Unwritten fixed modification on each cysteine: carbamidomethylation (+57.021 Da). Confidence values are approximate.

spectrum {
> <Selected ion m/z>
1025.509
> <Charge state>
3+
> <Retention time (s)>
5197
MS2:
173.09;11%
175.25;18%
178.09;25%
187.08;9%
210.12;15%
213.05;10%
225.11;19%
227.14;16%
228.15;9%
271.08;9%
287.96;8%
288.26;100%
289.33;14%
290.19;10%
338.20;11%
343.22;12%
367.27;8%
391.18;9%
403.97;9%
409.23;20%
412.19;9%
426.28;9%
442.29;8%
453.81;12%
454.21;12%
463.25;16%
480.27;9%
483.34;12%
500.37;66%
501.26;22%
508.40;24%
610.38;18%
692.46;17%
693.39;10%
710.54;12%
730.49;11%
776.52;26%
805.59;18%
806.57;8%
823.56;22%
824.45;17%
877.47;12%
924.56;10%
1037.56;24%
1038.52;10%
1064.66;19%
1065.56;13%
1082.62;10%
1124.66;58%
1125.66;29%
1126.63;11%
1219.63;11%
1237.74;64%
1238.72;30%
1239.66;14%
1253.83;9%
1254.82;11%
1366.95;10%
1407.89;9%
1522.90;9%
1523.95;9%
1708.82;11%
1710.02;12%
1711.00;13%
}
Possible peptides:
1. HSIAVTTLTSAGNIGEDGILSCTFEPDIR (confidence 99%)
Mods: only the fixed ones | Elemental formula: C131H212N36O47S | Share of listed intensity explained: 67% | Backbone bonds with an ion: 20 of 28 | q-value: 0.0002
Peak identities: 175.25 y1, 225.11 b2, 288.26 y2, 338.20 b3, 409.23 b4, 483.34 y4-NH3, 500.37 y4, 501.26 y4+i, 508.40 b5, 692.46 b7-H2O, 710.54 b7, 776.52 y6, 805.59 b8-H2O, 806.57 b8-H2O+i, 823.56 b8, 877.47 y7, 924.56 b9, 1037.56 y8, 1038.52 y8+i, 1064.66 b11-H2O, 1065.56 b11-H2O+i, 1082.62 b11, 1124.66 y9, 1125.66 y9+i, 1219.63 y10-H2O, 1237.74 y10, 1238.72 y10+i, 1253.83 b13, 1366.95 b14, 1407.89 y12, 1522.90 y13, 1523.95 y13+i, 1708.82 y15

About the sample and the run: The digestion used trypsin. Fragmentation | HCD. Fragments were measured at unit resolution, so match them within 0.5 m/z.